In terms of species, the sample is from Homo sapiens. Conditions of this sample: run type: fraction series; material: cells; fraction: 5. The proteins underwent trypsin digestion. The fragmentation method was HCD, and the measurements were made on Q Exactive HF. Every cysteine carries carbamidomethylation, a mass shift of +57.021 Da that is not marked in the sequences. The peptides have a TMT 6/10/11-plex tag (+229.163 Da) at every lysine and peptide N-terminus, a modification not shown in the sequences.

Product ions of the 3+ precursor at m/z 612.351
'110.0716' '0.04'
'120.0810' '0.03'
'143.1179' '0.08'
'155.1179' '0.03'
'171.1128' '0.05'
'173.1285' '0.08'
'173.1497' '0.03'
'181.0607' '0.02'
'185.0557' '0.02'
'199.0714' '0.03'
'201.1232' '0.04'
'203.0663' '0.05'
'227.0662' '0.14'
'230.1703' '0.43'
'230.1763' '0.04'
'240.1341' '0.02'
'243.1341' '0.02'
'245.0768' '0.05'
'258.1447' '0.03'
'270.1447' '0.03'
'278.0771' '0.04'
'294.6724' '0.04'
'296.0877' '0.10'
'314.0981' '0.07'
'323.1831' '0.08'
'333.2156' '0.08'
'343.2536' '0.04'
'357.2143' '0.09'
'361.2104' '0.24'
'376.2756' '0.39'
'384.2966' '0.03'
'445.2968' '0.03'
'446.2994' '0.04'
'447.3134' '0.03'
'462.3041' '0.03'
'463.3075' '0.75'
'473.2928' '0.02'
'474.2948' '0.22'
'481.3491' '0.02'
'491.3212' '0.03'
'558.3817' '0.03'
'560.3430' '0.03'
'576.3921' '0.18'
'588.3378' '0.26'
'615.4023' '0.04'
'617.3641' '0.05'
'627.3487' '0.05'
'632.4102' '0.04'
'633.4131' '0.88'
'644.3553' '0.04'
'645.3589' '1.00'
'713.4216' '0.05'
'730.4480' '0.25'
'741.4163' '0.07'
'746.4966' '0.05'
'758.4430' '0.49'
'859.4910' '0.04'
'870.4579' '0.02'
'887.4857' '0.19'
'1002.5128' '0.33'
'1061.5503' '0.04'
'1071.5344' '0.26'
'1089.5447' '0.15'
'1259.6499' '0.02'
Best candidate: MLNGLEDSIGLSK
Posterior probability: 99%
Modified residues: only the fixed ones
Calculated mass: 1834.0276 Da
Intensity explained: 88%
Backbone bonds with an ion: 12 of 12
Taxon: Homo sapiens
Order taken from the database: none
What each peak is: b(4) 645.3589, y(4) 633.4131, y(2) 463.3075, b(5) 758.4430, cleaved tag 230.1703, y(1) 376.2756, b(7) 1002.5128, b(3) 588.3378, b(8)-H2O 1071.5344, a(5) 730.4480, b(1) 361.2104, b(2) 474.2948, b(6) 887.4857, y(3) 576.3921, b(8) 1089.5447, int ED-H2O 227.0662, int GL-CO 143.1179, a(1) 333.2156, int SI-CO 173.1285, b(5)-NH3 741.4163, a(4) 617.3641, int GL 171.1128, y(5) 746.4966, int DS 203.0663, b(4)-H2O 627.3487, int ED 245.0768, a(6) 859.4910, a(8) 1061.5503, y(4)-H2O 615.4023, a(2) 446.2994, int SI 201.1232, a(3) 560.3430, y(3)-H2O 558.3817, y(2)-H2O 445.2968, int SIG 258.1447, int SIG-H2O 240.1341, int DS-H2O 185.0557, b(6)-NH3 870.4579, b(10) 1259.6499, int LE 243.1341